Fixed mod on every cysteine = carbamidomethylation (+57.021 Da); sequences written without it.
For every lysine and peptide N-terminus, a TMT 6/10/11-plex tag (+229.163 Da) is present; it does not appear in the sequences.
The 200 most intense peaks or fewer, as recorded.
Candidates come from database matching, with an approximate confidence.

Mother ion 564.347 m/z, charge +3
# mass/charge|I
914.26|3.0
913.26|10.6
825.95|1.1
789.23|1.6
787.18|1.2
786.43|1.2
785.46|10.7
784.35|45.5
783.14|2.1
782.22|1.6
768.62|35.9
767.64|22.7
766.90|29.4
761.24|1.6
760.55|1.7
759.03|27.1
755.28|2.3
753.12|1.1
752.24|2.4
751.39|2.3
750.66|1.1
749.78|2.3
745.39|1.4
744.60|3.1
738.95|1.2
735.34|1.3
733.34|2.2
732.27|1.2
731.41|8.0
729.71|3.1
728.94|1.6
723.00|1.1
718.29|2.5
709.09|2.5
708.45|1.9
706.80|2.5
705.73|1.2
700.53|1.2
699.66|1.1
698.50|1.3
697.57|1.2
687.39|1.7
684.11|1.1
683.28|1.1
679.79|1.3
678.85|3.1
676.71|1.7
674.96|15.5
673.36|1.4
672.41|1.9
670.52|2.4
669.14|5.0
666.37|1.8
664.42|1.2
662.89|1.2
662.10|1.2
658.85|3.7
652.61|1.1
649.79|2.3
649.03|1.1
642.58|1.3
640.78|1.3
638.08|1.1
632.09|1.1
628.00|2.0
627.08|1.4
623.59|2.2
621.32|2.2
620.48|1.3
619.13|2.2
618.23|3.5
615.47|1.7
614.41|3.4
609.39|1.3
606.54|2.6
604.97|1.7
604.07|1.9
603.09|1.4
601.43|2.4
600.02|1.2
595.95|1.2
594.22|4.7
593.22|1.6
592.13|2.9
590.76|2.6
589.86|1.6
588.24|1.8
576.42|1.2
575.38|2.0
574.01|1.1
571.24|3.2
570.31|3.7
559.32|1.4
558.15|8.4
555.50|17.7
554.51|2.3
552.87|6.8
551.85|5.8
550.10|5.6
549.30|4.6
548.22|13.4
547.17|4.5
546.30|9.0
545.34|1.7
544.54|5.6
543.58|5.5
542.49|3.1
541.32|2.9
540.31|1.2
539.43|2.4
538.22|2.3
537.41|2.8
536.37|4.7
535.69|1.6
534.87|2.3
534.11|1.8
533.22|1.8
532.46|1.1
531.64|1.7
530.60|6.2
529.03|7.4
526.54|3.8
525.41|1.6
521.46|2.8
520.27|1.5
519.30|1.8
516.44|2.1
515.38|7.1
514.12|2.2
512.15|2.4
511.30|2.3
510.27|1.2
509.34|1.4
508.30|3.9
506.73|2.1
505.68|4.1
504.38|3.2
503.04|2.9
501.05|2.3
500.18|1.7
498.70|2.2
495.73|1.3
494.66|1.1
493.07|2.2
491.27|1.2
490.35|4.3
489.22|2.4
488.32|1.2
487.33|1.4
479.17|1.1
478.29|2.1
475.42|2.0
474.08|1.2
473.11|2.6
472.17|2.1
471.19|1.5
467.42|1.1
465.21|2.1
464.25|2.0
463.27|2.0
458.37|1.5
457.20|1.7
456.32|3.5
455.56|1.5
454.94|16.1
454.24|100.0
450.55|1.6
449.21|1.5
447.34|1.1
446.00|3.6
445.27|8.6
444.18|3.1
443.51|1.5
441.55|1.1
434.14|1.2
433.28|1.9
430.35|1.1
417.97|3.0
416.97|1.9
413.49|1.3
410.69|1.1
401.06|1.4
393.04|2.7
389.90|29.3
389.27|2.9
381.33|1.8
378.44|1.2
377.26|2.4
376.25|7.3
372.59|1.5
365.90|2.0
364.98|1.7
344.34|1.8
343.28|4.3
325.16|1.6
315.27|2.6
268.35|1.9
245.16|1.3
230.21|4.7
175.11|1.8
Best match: ILNVDEFVKR, confident, 98%
Mods: only the fixed ones | Elemental formula: C72[13C]8H133N17[15N]2O20 | Intensity explained: 30% | Protein's organism: Homo sapiens | Neutral mass: 1690.019 Da | Residues whose order the peaks leave open: V4-D5, F7-K9
Fragment annotation:
ion	m/z
b1	343.28
y4(2+)	389.90
y5-H2O(2+)	445.27
y5(2+)	454.24
b2	456.32
b3	570.31
y9(2+)	674.96
b9(2+)	759.03
b5	784.35
b5 M+1	785.46

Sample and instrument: This sample is of Homo sapiens origin. The sample: run type: fraction series; material: hiPSC-derived pancreatic endocrine cells and adult pancreatic islets (mixed in TMT pool); extract: basic pH reversed-phase peptide fraction. The protease used was trypsin. Measured on Orbitrap Fusion (CID). The fragment scans are low resolution (about ±0.5 m/z).